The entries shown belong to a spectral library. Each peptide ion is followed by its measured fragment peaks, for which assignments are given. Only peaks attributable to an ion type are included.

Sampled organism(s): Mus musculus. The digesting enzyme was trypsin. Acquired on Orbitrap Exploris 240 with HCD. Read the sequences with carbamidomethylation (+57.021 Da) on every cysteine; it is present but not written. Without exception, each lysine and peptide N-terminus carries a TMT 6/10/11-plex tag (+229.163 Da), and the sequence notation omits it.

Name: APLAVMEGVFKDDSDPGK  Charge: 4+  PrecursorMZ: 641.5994
* 120.079/15 "imm(F)"
* 169.058/1 "EG-H2O internal"
* 187.068/2 "EG internal"
* 230.166/26 "whole tag"
* 231.057/1 "DD internal"
* 233.092/3 "ME-CO internal"
* 261.086/7 "ME internal"
* 265.675/16 "y3++"
* 273.208/5 "a1"
* 282.177/2 "PLA internal"
* 301.202/18 "b1"
* 318.106/5 "MEG internal"
* 376.270/14 "y1"
* 381.242/2 "PLAV internal"
* 398.254/3 "b2"
* 433.290/22 "y2"
* 473.284/1 "KD internal"
* 483.340/5 "a3"
* 505.327/4 "FK internal"
* 511.336/22 "b3"
* 530.342/84 "y3"
* 554.377/9 "a4"
* 582.372/100 "b4"
* 588.308/1 "KDD internal"
* 620.351/3 "FKD internal"
* 645.367/3 "y4"
* 651.350/2 "y8-H2O++"
* 653.444/7 "a5"
* 660.354/9 "y8++"
* 661.413/3 "GVFK internal"
* 681.438/77 "b5"
* 732.396/6 "y5"
* 733.886/14 "y9++"
* 735.375/5 "FKDD internal"
* 783.419/4 "y10++"
* 811.930/14 "y11++"
* 847.423/3 "y6"
* 867.445/2 "y12-H2O++"
* 876.449/9 "y12++"
* 941.516/3 "b7"
* 941.969/2 "y13++"
* 942.464/4 "y13++ isotope"
* 962.447/4 "y7"
* 998.535/8 "b8"
* 1017.516/2 "b15++"
Match confidence: secure

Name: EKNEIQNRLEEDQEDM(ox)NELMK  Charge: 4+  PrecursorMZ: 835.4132
* 230.166/22 "whole tag"
* 376.270/55 "y1"
* 480.275/14 "b4++"
* 507.309/100 "y2"
* 600.841/15 "b6++"
* 614.667/10 "b11+++"
* 620.391/73 "y3"
* 653.009/74 "b12+++"
* 657.860/11 "b7++"
* 695.694/12 "b13+++"
* 727.398/13 "b8-NH3++"
* 731.421/18 "y4-H2O"
* 738.705/28 "b14+++"
* 749.430/25 "y4"
* 777.048/80 "b15+++"
* 856.974/14 "b10++"
* 863.475/12 "y5"
* 979.010/45 "b12++"
* 1107.551/13 "b14++"
* 1156.552/16 "b15-NH3++"
* 1165.069/44 "b15++"
Match confidence: secure